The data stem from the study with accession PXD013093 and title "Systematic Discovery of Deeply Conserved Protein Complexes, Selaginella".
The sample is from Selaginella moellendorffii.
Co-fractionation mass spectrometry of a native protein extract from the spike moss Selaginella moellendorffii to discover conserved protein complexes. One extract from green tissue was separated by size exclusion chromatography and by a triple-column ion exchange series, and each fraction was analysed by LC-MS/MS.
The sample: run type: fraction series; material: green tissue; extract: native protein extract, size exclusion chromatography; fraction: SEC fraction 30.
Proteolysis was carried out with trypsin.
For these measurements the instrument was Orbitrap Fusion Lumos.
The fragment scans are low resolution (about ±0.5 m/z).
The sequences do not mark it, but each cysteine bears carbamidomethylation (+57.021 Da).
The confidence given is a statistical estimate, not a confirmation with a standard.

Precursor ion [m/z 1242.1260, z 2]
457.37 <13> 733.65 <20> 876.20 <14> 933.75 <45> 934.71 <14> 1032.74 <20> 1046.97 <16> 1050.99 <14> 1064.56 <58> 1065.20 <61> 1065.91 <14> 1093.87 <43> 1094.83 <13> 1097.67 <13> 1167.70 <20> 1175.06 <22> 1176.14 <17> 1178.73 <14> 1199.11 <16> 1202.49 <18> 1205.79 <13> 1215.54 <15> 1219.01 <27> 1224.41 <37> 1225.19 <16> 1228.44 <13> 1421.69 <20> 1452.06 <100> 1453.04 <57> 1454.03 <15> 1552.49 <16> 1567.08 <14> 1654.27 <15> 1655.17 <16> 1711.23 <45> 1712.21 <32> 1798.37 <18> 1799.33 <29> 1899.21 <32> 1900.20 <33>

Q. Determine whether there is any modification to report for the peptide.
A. Modifications to report: none.

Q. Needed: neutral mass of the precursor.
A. The calculation (m/z − 1.00728) × 2 returns 2482.237 Da.

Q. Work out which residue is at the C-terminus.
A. Arginine, R.

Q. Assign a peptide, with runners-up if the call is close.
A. SPLSSITSGSDGGYQLSLFEGKPR (prob. 0.99)

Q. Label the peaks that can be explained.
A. 457.37 y(4)+, 733.65 y(6)+, 933.75 y(8)+, 1046.97 y(9)+, 1175.06 y(10)+, 1452.06 y(13)+, 1567.08 y(14)+, 1654.27 y(15)+, 1711.23 y(16)+, 1899.21 y(18)+, 1093.87 y(21)++, 1032.74 b(11)+, 934.71 y(8)+ isotope, 1176.14 y(10)+ isotope, 1453.04 y(13)+ isotope, 1655.17 y(15)+ isotope, 1712.21 y(16)+ isotope, 1900.20 y(18)+ isotope

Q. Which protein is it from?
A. Laminin G domain-containing protein (SELMODRAFT_430418, D8T9C7), residues 514 to 537.